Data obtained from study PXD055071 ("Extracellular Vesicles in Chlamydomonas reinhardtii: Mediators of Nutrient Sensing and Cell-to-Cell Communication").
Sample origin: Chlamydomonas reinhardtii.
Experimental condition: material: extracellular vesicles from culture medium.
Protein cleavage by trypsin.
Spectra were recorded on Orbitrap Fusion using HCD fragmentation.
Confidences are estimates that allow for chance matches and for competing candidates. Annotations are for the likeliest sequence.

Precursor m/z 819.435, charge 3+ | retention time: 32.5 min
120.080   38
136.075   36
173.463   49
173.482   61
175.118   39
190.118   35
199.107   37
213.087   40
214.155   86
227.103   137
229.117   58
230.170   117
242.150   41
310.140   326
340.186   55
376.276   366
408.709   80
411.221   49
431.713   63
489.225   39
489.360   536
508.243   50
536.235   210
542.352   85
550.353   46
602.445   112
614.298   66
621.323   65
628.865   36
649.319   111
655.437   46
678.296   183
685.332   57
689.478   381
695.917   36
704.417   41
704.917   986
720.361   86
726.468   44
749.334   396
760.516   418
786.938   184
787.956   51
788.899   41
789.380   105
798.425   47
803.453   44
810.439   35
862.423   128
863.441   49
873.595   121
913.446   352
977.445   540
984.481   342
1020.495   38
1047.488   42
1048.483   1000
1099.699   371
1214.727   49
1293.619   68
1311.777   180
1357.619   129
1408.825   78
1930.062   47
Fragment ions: [(376.28, "y1+"), (489.36, "y2+"), (602.45, "y3+"), (689.48, "y4+"), (760.52, "y5+"), (873.60, "y6+"), (1099.70, "y8+"), (550.35, "y8++"), (1214.73, "y9+"), (1311.78, "y10+"), (1408.83, "y11+"), (704.92, "y11++"), (678.30, "b4+"), (749.33, "b5+"), (862.42, "b6+"), (977.45, "b7+"), (1048.48, "b8+"), (1357.62, "b11+"), (695.92, "y11-H2O++"), (614.30, "b4-CH4SO+"), (685.33, "b5-CH4SO+"), (798.43, "b6-CH4SO+"), (913.45, "b7-CH4SO+"), (984.48, "b8-CH4SO+"), (1293.62, "b11-CH4SO+"), (1020.50, "a8+"), (199.11, "internal-PE-CO"), (213.09, "internal-PD"), (227.10, "internal-PE"), (229.12, "internal-ID"), (310.14, "internal-PPD"), (340.19, "internal-PEI"), (411.22, "internal-PEIA"), (536.24, "internal-PPDPE"), (649.32, "internal-PPDPEI"), (230.17, "tag ion")]
Best match: (tmt)-M(ox)DADAIDAPPDPEIASILK(tmt)
Assignment confidence: 99%
Molecular formula: C102[13C]8H180N22[15N]2O36S; Theoretical neutral mass: 2455.2922 Da; Share of listed intensity explained: 83%; Backbone bonds with an ion: 14 of 18; Protein: Protein kinase domain-containing protein (CHLRE_10g436100v5, A0A2K3DA80); Position in protein: 122-140